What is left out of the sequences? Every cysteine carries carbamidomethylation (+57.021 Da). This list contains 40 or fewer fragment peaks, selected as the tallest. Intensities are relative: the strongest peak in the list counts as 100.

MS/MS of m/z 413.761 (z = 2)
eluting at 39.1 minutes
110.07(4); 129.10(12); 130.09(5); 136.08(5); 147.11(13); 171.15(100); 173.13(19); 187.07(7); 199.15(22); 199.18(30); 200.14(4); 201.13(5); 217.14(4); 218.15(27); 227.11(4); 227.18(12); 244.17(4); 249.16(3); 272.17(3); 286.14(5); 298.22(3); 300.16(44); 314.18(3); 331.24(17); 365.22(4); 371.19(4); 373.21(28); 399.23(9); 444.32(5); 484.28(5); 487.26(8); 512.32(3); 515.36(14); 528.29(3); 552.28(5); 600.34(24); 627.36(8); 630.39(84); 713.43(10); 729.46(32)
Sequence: LLINPEK (prob. 0.99)
Chemical formula: C38H67N9O11
Matched intensity: 24%
Bond coverage: 5 of 6
Source protein: Cysteine protease StiP family protein (RAK27_13165, A0AAW9JSV1)
Location: 339-345
Organism: Carnobacterium maltaromaticum
Observed mass: 825.507 Da
Residues the ladder does not order: P5-E6
Fragment ions:
110.07(4) [unassigned]; 129.10(12) [y1-H2O]; 130.09(5) [y1-NH3]; 136.08(5) [unassigned]; 147.11(13) [y1]; 171.15(100) [unassigned]; 173.13(19) [unassigned]; 187.07(7) [unassigned]; 199.15(22) [unassigned]; 199.18(30) [a2]; 200.14(4) [unassigned]; 201.13(5) [unassigned]; 217.14(4) [unassigned]; 218.15(27) [unassigned]; 227.11(4) [unassigned]; 227.18(12) [b2]; 244.17(4) [unassigned]; 249.16(3) [unassigned]; 272.17(3) [unassigned]; 286.14(5) [unassigned]; 298.22(3) [unassigned]; 300.16(44) [unassigned]; 314.18(3) [unassigned]; 331.24(17) [unassigned]; 365.22(4) [unassigned]; 371.19(4) [unassigned]; 373.21(28) [y3]; 399.23(9) [unassigned]; 444.32(5) [unassigned]; 484.28(5) [unassigned]; 487.26(8) [y4]; 512.32(3) [unassigned]; 515.36(14) [unassigned]; 528.29(3) [unassigned]; 552.28(5) [unassigned]; 600.34(24) [y5]; 627.36(8) [unassigned]; 630.39(84) [unassigned]; 713.43(10) [y6]; 729.46(32) [unassigned]

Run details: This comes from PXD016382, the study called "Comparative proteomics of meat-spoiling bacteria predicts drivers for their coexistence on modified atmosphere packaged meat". Recorded for this sample: material: bacterial cells; medium: meat simulation medium; time: exponential growth phase. Proteolysis was carried out with trypsin. Acquisition details: instrument Q Exactive HF-X, fragmentation HCD.